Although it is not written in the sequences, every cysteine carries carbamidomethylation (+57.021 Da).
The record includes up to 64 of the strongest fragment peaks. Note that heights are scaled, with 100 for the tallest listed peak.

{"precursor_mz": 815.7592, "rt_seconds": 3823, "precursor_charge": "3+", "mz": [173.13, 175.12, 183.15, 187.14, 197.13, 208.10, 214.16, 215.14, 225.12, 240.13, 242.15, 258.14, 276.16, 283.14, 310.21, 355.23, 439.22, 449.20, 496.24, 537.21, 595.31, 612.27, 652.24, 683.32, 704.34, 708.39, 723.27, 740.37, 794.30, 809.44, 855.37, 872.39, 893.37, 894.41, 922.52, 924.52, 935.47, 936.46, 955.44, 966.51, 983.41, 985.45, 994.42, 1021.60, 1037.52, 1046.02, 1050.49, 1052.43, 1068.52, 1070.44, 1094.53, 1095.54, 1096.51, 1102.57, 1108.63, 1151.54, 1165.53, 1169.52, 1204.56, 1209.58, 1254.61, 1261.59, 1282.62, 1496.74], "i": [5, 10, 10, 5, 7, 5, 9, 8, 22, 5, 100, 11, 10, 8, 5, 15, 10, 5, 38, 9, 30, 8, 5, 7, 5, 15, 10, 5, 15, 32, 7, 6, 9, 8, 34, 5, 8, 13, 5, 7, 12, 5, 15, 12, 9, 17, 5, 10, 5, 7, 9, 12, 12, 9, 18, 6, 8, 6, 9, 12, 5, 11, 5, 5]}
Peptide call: IQLPERNDENQSVITIVGYEK
Confidence in the match: very strong, 99%
Elemental formula: C106H173N29O37
Monoisotopic mass: 2444.2547 Da
Backbone bonds with an ion: 14 of 20
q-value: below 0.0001
Protein match: K Homology domain-containing protein (DPMN_129122, A0A9D4H8G3)
Taxon: Dreissena polymorpha
Observed mass: 2444.256 Da
Residues the ladder does not order: I1-Q2, P4-D8, E20-K21
Fragment assignments: 276.16 y2+; 439.22 y3+; 496.24 y4+; 595.31 y5+; 708.39 y6+; 809.44 y7+; 922.52 y8+; 1021.60 y9+; 1108.63 y10+; 1046.02 y18++; 1102.57 y19++; 242.15 b2+; 355.23 b3+; 966.51 b8+; 1095.54 b9+; 1209.58 b10+; 258.14 y2-H2O+; 1037.52 y18-NH3++; 225.12 b2-NH3+; 214.16 a2+; 187.14 int. IT-CO; 197.13 int. IT-H2O; 215.14 int. IT; 449.20 int. VGYE; 612.27 int. PERND
Likely co-fragmented peptide: SEHSLASSLSSVGPITVAADCSDR/3 at m/z 816.05, with 175.12 y1+; 537.21 y4+; 652.24 y5+; 723.27 y6+; 794.30 y7+; 893.37 y8+; 994.42 y9+; 1204.56 y11+; 1261.59 y12+

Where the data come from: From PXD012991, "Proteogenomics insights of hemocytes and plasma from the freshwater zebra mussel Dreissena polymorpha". Sample organism: Dreissena polymorpha. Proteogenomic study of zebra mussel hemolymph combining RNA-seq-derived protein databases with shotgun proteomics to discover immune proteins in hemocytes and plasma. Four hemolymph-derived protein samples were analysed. The peptides result from digestion with trypsin. Data were collected on Q Exactive.